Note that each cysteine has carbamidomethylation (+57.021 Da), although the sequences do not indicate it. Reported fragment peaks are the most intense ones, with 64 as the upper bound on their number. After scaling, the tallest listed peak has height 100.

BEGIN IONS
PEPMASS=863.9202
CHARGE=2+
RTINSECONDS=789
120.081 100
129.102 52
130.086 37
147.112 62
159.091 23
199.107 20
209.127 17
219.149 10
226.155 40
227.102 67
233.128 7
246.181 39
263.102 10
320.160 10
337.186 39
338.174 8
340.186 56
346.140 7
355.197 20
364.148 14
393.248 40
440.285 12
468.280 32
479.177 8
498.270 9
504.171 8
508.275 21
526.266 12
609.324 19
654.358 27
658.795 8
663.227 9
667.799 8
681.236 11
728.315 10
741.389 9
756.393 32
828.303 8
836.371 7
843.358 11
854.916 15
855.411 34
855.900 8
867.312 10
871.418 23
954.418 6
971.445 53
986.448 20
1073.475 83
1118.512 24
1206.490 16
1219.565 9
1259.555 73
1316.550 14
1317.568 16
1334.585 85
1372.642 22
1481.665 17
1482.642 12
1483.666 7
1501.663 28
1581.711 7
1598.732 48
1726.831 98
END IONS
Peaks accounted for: y1 +K (147.112); y2 +V (246.181); y3 +F (393.248); y4 +D (508.275); y5 +T (609.324); y6 +F (756.393); y7 +D (871.418); y8 +D (986.448); y9 +S (1073.475); y10 +W (1259.555); y11 +L (1372.642); y13 +PE (1598.732); b2 +KP (226.155); b3 +E (355.197); b4 +L (468.280); b5 +W (654.358); b6 +S (741.389); b8 +DD (971.445); b9 +F (1118.512); b10 +T (1219.565); b11 +D (1334.585); b11++ (667.799); b12 +F (1481.665); y1-H2O (129.102); y1-NH3 (130.086); y12-H2O (1483.666); y13-NH3 (1581.711); b2-NH3 (209.127); b3-H2O (337.186); b3-NH3 (338.174); b8-NH3 (954.418); b11-NH3 (1317.568); b11-H2O++ (658.795); a4 (440.285); parent-H2O++ (854.916); parent-NH3++ (855.411); parent (1726.831); int PE-CO (199.107); int PE (227.102); int DF (263.102); int PEL (340.186); int DFT-H2O (346.140); int DFT (364.148); int DDFT (479.177); int WSDD (504.171); int PELW (526.266); imm. F (120.081); imm. W (159.091)
Assignment: KPELWSDDFTDFVK
Probability correct: 99%
Modifications: none | Mass error: +0.5 ppm | Cleavages seen: 13 of 13 | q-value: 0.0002 | Residues whose order the peaks leave open: none

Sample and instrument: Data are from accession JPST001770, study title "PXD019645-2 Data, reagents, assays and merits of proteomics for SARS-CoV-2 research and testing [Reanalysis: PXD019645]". The protease used was trypsin. The experiment used Orbitrap Fusion Lumos as its mass spectrometer.